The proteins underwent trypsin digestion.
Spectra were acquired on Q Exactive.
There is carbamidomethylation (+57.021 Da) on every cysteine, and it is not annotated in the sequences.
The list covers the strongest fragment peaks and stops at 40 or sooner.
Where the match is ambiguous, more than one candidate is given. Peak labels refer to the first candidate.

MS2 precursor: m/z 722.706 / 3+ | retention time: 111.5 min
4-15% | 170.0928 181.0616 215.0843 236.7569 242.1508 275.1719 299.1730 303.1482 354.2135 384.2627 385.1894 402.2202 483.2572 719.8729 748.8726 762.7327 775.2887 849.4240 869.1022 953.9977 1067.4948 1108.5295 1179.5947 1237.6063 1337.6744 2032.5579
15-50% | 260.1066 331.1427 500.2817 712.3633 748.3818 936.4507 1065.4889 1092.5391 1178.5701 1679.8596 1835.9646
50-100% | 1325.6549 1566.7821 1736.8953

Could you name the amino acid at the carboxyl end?
K, lysine.

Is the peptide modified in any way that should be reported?
None to report.

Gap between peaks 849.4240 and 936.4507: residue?
They sit 87.0267 apart, and that matches serine (S) (residue mass 87.0320).

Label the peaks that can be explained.
1736.8953: y17, 1325.6549: y12, 1566.7821: y15, 500.2817: y5, 712.3633: y7, 1835.9646: y18, 331.1427: b4, 260.1066: b3, 1679.8596: y16, 748.3818: y14++, 1065.4889: y10, 1178.5701: y11, 936.4507: y9, 303.1482: a4, 953.9977: y19++, 849.4240: y8, 299.1730: internal GLAG, 719.8729: y13++, 483.2572: y5-NH3, 242.1508: internal GLA

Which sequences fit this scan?
AGMAVGLAGLFLESHPDPANAK
Confidence: 99%
Could also be: none

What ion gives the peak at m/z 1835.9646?
m/z 1835.9646: y18, the last 18 residues (VGLAGLFLESHPDPANAK), charge 1+.

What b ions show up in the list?
b3 and b4.

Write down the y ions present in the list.
y5, y7, y8, y9, y10, y11, y12, y13, y14, y15, y16, y17, y18 and y19.

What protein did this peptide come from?
2-dehydro-3-deoxyphosphooctonate aldolase (kdsA, P65215, Salmonella typhimurium), residues 227 to 248 (other genes whose proteins hold it: 3).